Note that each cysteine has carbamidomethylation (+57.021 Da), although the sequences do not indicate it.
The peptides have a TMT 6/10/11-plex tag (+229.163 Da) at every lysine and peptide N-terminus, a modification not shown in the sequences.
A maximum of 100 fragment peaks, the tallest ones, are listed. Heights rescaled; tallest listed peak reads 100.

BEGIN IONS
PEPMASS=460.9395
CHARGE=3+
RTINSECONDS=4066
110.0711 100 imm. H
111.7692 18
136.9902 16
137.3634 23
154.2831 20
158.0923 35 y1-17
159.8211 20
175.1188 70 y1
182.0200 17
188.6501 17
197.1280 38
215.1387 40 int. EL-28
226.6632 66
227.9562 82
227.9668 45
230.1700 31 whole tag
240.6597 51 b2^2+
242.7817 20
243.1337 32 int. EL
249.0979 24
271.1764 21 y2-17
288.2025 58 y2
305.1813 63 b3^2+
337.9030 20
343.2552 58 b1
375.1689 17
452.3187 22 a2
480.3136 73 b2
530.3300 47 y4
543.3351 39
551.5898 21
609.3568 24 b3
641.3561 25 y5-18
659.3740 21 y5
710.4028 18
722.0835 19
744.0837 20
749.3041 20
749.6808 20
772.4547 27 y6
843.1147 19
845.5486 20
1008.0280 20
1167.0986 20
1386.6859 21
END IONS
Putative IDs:
1) LHELELELR (firm)
Molecular formula: C59[13C]4H106N15[15N]O18
Bond coverage: 7 of 8

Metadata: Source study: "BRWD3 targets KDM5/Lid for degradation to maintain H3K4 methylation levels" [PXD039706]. The origin of the sample is Drosophila melanogaster. Protein digestion was performed with trypsin. The spectra come from Orbitrap Fusion, and fragmentation was by HCD.